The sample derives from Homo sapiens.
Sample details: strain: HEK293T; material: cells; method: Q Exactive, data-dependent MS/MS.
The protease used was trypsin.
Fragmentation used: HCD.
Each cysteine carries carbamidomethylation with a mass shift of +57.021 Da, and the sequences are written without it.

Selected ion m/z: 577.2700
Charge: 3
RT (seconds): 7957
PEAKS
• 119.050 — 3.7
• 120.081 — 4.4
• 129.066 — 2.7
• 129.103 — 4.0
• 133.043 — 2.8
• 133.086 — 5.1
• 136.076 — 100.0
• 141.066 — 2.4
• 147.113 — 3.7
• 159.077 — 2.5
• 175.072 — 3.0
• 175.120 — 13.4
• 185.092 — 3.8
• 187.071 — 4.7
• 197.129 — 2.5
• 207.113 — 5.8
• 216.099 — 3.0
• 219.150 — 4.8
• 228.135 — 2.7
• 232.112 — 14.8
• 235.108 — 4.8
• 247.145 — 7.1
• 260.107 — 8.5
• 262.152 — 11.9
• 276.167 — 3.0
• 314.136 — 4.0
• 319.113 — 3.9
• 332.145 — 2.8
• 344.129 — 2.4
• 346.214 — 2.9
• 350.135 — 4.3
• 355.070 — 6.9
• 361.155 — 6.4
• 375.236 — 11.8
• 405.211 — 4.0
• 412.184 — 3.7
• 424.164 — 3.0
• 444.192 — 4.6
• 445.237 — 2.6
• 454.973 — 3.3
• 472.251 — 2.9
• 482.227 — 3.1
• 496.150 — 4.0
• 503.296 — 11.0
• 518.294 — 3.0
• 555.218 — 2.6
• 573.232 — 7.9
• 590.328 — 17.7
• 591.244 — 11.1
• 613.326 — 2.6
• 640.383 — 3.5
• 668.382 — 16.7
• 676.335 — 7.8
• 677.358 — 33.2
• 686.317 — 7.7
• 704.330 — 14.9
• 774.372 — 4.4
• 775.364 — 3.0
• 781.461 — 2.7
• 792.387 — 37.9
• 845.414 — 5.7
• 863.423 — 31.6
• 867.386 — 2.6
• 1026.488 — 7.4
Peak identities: y1 +R 175.120, y2 +S 262.152, y3 +L 375.236, y4 +Q 503.296, y5 +S 590.328, y6 +S 677.358, y7 +D 792.387, y8 +A 863.423, y9 +Y 1026.488, b2 +CV 260.107, b3 +T 361.155, b5 +TE 591.244, b6 +L 704.330, b7 +Y 867.386, y7-H2O 774.372, y7-NH3 775.364, y8-H2O 845.414, y12-H2O(2+) 676.335, b4-H2O 444.192, b5-H2O 573.232, b6-H2O 686.317, a1 133.043, a2 232.112, int(AD-CO) 159.077, int(SS) 175.072, int(AD) 187.071, int(YA-CO) 207.113, int(SQ) 216.099, int(YA) 235.108, int(TTE-H2O) 314.136, int(TTE) 332.145, int(YAD) 350.135, immonium Y 136.076
Top hit: CVTTELYADSSQLSR (90%)
Mods: only the fixed ones
Molecular formula: C71H116N20O28S
Calculated mass: 1728.7989 Da
Intensity explained: 77%
Source protein: BCL-6 corepressor (BCOR, Q6W2J9)
Species: Homo sapiens